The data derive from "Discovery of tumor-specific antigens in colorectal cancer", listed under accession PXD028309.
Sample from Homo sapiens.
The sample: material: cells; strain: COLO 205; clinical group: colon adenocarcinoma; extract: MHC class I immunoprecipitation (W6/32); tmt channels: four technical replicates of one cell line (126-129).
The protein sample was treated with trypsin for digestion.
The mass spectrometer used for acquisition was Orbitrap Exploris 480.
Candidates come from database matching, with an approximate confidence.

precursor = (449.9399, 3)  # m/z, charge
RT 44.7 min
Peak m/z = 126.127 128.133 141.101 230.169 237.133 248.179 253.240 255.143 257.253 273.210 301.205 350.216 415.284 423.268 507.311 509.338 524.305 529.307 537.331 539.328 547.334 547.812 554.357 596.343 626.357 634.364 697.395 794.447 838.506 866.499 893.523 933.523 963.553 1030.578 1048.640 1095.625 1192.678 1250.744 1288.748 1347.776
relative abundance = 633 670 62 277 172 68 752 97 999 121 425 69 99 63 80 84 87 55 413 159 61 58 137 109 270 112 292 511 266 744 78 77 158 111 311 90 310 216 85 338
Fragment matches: no ion series assigned
Suggested sequence: not identified